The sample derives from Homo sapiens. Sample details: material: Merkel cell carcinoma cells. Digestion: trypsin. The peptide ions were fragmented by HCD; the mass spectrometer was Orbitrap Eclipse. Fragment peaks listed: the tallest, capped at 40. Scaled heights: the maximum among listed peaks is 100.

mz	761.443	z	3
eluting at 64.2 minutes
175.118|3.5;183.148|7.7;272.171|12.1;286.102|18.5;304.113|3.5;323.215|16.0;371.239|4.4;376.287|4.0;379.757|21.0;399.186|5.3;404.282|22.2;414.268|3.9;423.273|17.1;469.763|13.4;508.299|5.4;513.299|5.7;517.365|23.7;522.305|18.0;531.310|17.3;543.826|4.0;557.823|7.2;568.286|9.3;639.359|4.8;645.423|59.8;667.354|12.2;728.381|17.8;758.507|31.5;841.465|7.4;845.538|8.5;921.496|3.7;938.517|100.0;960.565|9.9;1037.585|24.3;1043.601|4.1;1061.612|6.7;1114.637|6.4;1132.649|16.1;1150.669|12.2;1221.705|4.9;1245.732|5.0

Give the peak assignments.
y1 +R	175.118
y2 +P	272.171
y3 +V	371.239
y4 +H	508.299
y6 +GY	728.381
y7 +I	841.465
y8 +P	938.517
y8²⁺	469.763
y9 +V	1037.585
y10 +I	1150.669
y11 +A	1221.705
b1 +[TMTpro]-V	404.282
b2 +L	517.365
b3 +Q	645.423
b4 +L	758.507
b5 +S	845.538
b6 +D	960.565
b7 +T	1061.612
b8 +A	1132.649
b9 +I	1245.732
y8-NH3	921.496
b7-H2O	1043.601
b8-H2O	1114.637
a1	376.287
int. SDT-H2O	286.102
int. SDT	304.113
int. PIGYH	568.286
int. PIGYHV	667.354

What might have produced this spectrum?
[TMTpro]-VLQLSDTAIVPIGYHVPR (0.99)

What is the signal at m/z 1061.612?
m/z 1061.612 is due to b7, that is, the first 7 residues (VLQLSDT), charge 1+.

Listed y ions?
y1, y2, y3, y4, y6, y7, y8, y9, y10 and y11.